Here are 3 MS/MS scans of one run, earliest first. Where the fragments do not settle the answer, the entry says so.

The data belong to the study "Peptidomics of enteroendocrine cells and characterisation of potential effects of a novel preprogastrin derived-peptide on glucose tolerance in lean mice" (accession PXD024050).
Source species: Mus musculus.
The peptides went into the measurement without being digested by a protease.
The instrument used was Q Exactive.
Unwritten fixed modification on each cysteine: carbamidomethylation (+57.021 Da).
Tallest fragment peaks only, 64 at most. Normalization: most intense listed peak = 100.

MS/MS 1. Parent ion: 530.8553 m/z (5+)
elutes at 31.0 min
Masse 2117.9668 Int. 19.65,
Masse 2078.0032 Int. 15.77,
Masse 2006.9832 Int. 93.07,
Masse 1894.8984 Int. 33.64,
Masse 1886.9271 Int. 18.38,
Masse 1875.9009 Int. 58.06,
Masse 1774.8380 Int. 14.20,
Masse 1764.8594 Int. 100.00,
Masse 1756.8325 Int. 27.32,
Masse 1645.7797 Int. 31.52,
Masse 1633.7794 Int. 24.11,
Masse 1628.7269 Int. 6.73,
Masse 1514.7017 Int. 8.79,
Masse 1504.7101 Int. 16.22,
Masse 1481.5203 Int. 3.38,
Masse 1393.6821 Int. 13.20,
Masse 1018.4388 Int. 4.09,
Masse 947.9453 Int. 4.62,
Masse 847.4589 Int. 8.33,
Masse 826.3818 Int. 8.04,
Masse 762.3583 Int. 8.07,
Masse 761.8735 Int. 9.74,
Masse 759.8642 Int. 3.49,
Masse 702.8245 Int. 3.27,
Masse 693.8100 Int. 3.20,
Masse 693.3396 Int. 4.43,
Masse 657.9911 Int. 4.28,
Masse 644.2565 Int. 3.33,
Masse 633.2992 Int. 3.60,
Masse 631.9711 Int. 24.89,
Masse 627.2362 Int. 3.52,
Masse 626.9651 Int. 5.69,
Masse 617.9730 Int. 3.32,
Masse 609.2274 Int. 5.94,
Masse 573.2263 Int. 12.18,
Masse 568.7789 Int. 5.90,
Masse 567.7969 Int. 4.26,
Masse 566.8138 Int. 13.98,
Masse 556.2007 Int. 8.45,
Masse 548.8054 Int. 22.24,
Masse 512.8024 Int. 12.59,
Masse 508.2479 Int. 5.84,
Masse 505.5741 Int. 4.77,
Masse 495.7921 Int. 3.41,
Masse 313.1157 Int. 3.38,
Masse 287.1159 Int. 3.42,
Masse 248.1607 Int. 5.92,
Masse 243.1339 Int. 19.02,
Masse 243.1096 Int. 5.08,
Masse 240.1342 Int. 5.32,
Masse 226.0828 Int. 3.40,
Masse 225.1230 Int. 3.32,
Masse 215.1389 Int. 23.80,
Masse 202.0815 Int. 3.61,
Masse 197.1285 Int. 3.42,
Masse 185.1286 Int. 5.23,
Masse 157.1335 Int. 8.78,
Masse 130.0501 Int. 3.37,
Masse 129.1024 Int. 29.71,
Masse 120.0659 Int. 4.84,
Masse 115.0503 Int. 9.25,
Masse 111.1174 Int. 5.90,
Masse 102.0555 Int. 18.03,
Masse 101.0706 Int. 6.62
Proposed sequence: GGQSNEALELEEKESSDEERGKKT [near certain, 99%]
Modified residues: none
Precursor mass error: +1.3 ppm
Bonds covered: 15 of 23
Peak annotations:
Masse 2117.9668 Int. 19.65 = ?,
Masse 2078.0032 Int. 15.77 = y18,
Masse 2006.9832 Int. 93.07 = y17,
Masse 1894.8984 Int. 33.64 = ?,
Masse 1886.9271 Int. 18.38 = ?,
Masse 1875.9009 Int. 58.06 = y16-H2O,
Masse 1774.8380 Int. 14.20 = ?,
Masse 1764.8594 Int. 100.00 = y15,
Masse 1756.8325 Int. 27.32 = ?,
Masse 1645.7797 Int. 31.52 = ?,
Masse 1633.7794 Int. 24.11 = y14-H2O,
Masse 1628.7269 Int. 6.73 = ?,
Masse 1514.7017 Int. 8.79 = b14,
Masse 1504.7101 Int. 16.22 = y13-H2O,
Masse 1481.5203 Int. 3.38 = ?,
Masse 1393.6821 Int. 13.20 = y12,
Masse 1018.4388 Int. 4.09 = ?,
Masse 947.9453 Int. 4.62 = ?,
Masse 847.4589 Int. 8.33 = y7,
Masse 826.3818 Int. 8.04 = y14++,
Masse 762.3583 Int. 8.07 = ?,
Masse 761.8735 Int. 9.74 = y13++,
Masse 759.8642 Int. 3.49 = ?,
Masse 702.8245 Int. 3.27 = ?,
Masse 693.8100 Int. 3.20 = ?,
Masse 693.3396 Int. 4.43 = b13++,
Masse 657.9911 Int. 4.28 = ?,
Masse 644.2565 Int. 3.33 = b7,
Masse 633.2992 Int. 3.60 = y11++,
Masse 631.9711 Int. 24.89 = y16+++,
Masse 627.2362 Int. 3.52 = b7-NH3,
Masse 626.9651 Int. 5.69 = ?,
Masse 617.9730 Int. 3.32 = ?,
Masse 609.2274 Int. 5.94 = ?,
Masse 573.2263 Int. 12.18 = b6,
Masse 568.7789 Int. 5.90 = y10++,
Masse 567.7969 Int. 4.26 = ?,
Masse 566.8138 Int. 13.98 = ?,
Masse 556.2007 Int. 8.45 = b6-NH3,
Masse 548.8054 Int. 22.24 = ?,
Masse 512.8024 Int. 12.59 = ?,
Masse 508.2479 Int. 5.84 = y13+++,
Masse 505.5741 Int. 4.77 = ?,
Masse 495.7921 Int. 3.41 = ?,
Masse 313.1157 Int. 3.38 = b4-NH3,
Masse 287.1159 Int. 3.42 = ?,
Masse 248.1607 Int. 5.92 = y2,
Masse 243.1339 Int. 19.02 = int(LE),
Masse 243.1096 Int. 5.08 = b3,
Masse 240.1342 Int. 5.32 = ?,
Masse 226.0828 Int. 3.40 = b3-NH3,
Masse 225.1230 Int. 3.32 = int(LE-H2O),
Masse 215.1389 Int. 23.80 = int(LE-CO),
Masse 202.0815 Int. 3.61 = int(SN),
Masse 197.1285 Int. 3.42 = y5+++,
Masse 185.1286 Int. 5.23 = int(AL),
Masse 157.1335 Int. 8.78 = int(AL-CO),
Masse 130.0501 Int. 3.37 = ?,
Masse 129.1024 Int. 29.71 = ?,
Masse 120.0659 Int. 4.84 = y1,
Masse 115.0503 Int. 9.25 = b2,
Masse 111.1174 Int. 5.90 = ?,
Masse 102.0555 Int. 18.03 = y1-H2O,
Masse 101.0706 Int. 6.62 = immonium Q

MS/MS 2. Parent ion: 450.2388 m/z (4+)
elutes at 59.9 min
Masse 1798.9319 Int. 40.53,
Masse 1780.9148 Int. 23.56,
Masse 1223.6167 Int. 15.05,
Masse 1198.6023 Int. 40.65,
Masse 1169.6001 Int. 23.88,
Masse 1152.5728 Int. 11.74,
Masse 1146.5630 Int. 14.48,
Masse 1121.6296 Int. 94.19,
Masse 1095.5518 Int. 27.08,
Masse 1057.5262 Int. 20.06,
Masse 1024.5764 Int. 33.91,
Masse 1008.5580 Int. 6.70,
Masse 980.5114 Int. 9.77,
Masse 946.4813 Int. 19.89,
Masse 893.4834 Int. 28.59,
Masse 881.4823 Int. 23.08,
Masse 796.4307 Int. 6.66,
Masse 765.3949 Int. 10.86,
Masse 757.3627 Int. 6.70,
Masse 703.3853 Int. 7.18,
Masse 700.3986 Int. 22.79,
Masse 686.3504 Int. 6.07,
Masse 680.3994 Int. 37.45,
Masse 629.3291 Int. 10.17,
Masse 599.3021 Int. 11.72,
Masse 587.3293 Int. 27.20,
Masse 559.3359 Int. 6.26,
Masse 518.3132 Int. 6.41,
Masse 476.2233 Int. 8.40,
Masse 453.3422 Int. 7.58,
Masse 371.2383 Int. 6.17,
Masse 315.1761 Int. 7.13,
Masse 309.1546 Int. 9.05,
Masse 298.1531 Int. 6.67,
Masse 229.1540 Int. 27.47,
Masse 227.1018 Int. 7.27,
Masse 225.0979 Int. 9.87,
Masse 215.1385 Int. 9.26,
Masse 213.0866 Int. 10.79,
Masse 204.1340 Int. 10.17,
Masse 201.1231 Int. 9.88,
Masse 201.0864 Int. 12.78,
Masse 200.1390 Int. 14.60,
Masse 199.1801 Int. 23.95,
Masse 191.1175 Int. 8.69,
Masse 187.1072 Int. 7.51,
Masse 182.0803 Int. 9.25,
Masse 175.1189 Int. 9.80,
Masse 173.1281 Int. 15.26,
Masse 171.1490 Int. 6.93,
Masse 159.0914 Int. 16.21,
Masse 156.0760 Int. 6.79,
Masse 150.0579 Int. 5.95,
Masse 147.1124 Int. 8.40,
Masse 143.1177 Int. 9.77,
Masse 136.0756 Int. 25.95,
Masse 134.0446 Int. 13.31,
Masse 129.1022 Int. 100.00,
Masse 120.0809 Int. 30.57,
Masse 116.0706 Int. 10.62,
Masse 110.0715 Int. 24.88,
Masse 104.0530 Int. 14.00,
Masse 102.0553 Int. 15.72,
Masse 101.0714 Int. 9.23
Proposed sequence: NIRKPNEGADGQWKKG [very likely, 90%]
Modified residues: none
Precursor mass error: -1.2 ppm
Bonds covered: 6 of 15
Peak annotations:
Masse 1798.9319 Int. 40.53 = ?,
Masse 1780.9148 Int. 23.56 = ?,
Masse 1223.6167 Int. 15.05 = ?,
Masse 1198.6023 Int. 40.65 = ?,
Masse 1169.6001 Int. 23.88 = ?,
Masse 1152.5728 Int. 11.74 = b11,
Masse 1146.5630 Int. 14.48 = ?,
Masse 1121.6296 Int. 94.19 = ?,
Masse 1095.5518 Int. 27.08 = b10,
Masse 1057.5262 Int. 20.06 = ?,
Masse 1024.5764 Int. 33.91 = ?,
Masse 1008.5580 Int. 6.70 = ?,
Masse 980.5114 Int. 9.77 = b9,
Masse 946.4813 Int. 19.89 = y9,
Masse 893.4834 Int. 28.59 = ?,
Masse 881.4823 Int. 23.08 = ?,
Masse 796.4307 Int. 6.66 = ?,
Masse 765.3949 Int. 10.86 = ?,
Masse 757.3627 Int. 6.70 = ?,
Masse 703.3853 Int. 7.18 = y6,
Masse 700.3986 Int. 22.79 = ?,
Masse 686.3504 Int. 6.07 = y6-NH3,
Masse 680.3994 Int. 37.45 = ?,
Masse 629.3291 Int. 10.17 = y5-NH3,
Masse 599.3021 Int. 11.72 = ?,
Masse 587.3293 Int. 27.20 = ?,
Masse 559.3359 Int. 6.26 = ?,
Masse 518.3132 Int. 6.41 = y4,
Masse 476.2233 Int. 8.40 = ?,
Masse 453.3422 Int. 7.58 = ?,
Masse 371.2383 Int. 6.17 = ?,
Masse 315.1761 Int. 7.13 = y5-NH3++,
Masse 309.1546 Int. 9.05 = ?,
Masse 298.1531 Int. 6.67 = ?,
Masse 229.1540 Int. 27.47 = ?,
Masse 227.1018 Int. 7.27 = ?,
Masse 225.0979 Int. 9.87 = ?,
Masse 215.1385 Int. 9.26 = ?,
Masse 213.0866 Int. 10.79 = ?,
Masse 204.1340 Int. 10.17 = y2,
Masse 201.1231 Int. 9.88 = ?,
Masse 201.0864 Int. 12.78 = ?,
Masse 200.1390 Int. 14.60 = a2,
Masse 199.1801 Int. 23.95 = ?,
Masse 191.1175 Int. 8.69 = ?,
Masse 187.1072 Int. 7.51 = y2-NH3,
Masse 182.0803 Int. 9.25 = ?,
Masse 175.1189 Int. 9.80 = ?,
Masse 173.1281 Int. 15.26 = ?,
Masse 171.1490 Int. 6.93 = ?,
Masse 159.0914 Int. 16.21 = immonium W,
Masse 156.0760 Int. 6.79 = ?,
Masse 150.0579 Int. 5.95 = ?,
Masse 147.1124 Int. 8.40 = ?,
Masse 143.1177 Int. 9.77 = ?,
Masse 136.0756 Int. 25.95 = ?,
Masse 134.0446 Int. 13.31 = ?,
Masse 129.1022 Int. 100.00 = ?,
Masse 120.0809 Int. 30.57 = ?,
Masse 116.0706 Int. 10.62 = ?,
Masse 110.0715 Int. 24.88 = ?,
Masse 104.0530 Int. 14.00 = ?,
Masse 102.0553 Int. 15.72 = immonium E,
Masse 101.0714 Int. 9.23 = immonium Q

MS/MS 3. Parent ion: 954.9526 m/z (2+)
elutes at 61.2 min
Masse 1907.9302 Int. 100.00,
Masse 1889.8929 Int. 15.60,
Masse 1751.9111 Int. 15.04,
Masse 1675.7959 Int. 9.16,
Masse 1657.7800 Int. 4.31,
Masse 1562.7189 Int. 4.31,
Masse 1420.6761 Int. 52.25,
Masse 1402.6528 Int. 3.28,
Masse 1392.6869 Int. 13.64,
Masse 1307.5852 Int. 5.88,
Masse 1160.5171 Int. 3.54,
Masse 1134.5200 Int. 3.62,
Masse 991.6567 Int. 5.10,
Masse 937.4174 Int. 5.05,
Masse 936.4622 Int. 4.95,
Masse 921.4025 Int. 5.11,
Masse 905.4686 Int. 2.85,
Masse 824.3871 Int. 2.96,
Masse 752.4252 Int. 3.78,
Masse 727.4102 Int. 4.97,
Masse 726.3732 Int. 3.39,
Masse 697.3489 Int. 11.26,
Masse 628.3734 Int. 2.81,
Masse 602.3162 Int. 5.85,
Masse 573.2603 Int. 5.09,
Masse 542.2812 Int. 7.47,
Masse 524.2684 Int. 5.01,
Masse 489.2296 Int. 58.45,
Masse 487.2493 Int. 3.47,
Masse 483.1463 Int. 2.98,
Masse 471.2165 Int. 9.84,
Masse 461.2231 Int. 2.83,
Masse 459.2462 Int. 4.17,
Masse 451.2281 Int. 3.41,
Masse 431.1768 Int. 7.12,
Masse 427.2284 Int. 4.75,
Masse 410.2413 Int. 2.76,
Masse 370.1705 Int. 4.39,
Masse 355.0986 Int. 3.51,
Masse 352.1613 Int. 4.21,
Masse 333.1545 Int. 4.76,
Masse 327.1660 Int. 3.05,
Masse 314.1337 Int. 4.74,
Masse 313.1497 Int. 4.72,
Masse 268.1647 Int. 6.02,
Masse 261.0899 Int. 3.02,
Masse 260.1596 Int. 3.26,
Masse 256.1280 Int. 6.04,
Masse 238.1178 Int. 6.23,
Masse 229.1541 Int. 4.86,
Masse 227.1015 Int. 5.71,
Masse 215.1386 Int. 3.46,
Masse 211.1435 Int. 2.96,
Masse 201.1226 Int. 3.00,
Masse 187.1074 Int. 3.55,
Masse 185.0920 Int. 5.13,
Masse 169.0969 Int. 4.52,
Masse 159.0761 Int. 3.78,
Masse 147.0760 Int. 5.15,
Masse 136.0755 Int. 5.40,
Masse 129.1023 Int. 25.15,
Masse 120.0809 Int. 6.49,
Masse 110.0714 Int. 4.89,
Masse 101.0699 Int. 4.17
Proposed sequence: IKEEKQECDFLPSAGGT [likely, 80%]; KIEEKQECDFLPSAGGT [long shot, 10%]
Two adjacent residues could be the other way round.
Peak annotations for the first candidate:
Masse 1907.9302 Int. 100.00 = ?,
Masse 1889.8929 Int. 15.60 = ?,
Masse 1751.9111 Int. 15.04 = ?,
Masse 1675.7959 Int. 9.16 = b14,
Masse 1657.7800 Int. 4.31 = b14-H2O,
Masse 1562.7189 Int. 4.31 = ?,
Masse 1420.6761 Int. 52.25 = b11,
Masse 1402.6528 Int. 3.28 = b11-H2O,
Masse 1392.6869 Int. 13.64 = a11,
Masse 1307.5852 Int. 5.88 = b10,
Masse 1160.5171 Int. 3.54 = b9,
Masse 1134.5200 Int. 3.62 = ?,
Masse 991.6567 Int. 5.10 = ?,
Masse 937.4174 Int. 5.05 = ?,
Masse 936.4622 Int. 4.95 = ?,
Masse 921.4025 Int. 5.11 = ?,
Masse 905.4686 Int. 2.85 = ?,
Masse 824.3871 Int. 2.96 = ?,
Masse 752.4252 Int. 3.78 = ?,
Masse 727.4102 Int. 4.97 = ?,
Masse 726.3732 Int. 3.39 = ?,
Masse 697.3489 Int. 11.26 = ?,
Masse 628.3734 Int. 2.81 = b5,
Masse 602.3162 Int. 5.85 = y7,
Masse 573.2603 Int. 5.09 = ?,
Masse 542.2812 Int. 7.47 = ?,
Masse 524.2684 Int. 5.01 = ?,
Masse 489.2296 Int. 58.45 = y6,
Masse 487.2493 Int. 3.47 = ?,
Masse 483.1463 Int. 2.98 = ?,
Masse 471.2165 Int. 9.84 = y6-H2O,
Masse 461.2231 Int. 2.83 = ?,
Masse 459.2462 Int. 4.17 = ?,
Masse 451.2281 Int. 3.41 = ?,
Masse 431.1768 Int. 7.12 = ?,
Masse 427.2284 Int. 4.75 = ?,
Masse 410.2413 Int. 2.76 = ?,
Masse 370.1705 Int. 4.39 = int(PSAGG),
Masse 355.0986 Int. 3.51 = ?,
Masse 352.1613 Int. 4.21 = ?,
Masse 333.1545 Int. 4.76 = ?,
Masse 327.1660 Int. 3.05 = ?,
Masse 314.1337 Int. 4.74 = ?,
Masse 313.1497 Int. 4.72 = int(PSAG),
Masse 268.1647 Int. 6.02 = ?,
Masse 261.0899 Int. 3.02 = ?,
Masse 260.1596 Int. 3.26 = ?,
Masse 256.1280 Int. 6.04 = int(PSA),
Masse 238.1178 Int. 6.23 = int(PSA-H2O),
Masse 229.1541 Int. 4.86 = ?,
Masse 227.1015 Int. 5.71 = ?,
Masse 215.1386 Int. 3.46 = ?,
Masse 211.1435 Int. 2.96 = ?,
Masse 201.1226 Int. 3.00 = ?,
Masse 187.1074 Int. 3.55 = ?,
Masse 185.0920 Int. 5.13 = ?,
Masse 169.0969 Int. 4.52 = ?,
Masse 159.0761 Int. 3.78 = y2-H2O,
Masse 147.0760 Int. 5.15 = ?,
Masse 136.0755 Int. 5.40 = ?,
Masse 129.1023 Int. 25.15 = ?,
Masse 120.0809 Int. 6.49 = immonium F,
Masse 110.0714 Int. 4.89 = ?,
Masse 101.0699 Int. 4.17 = immonium Q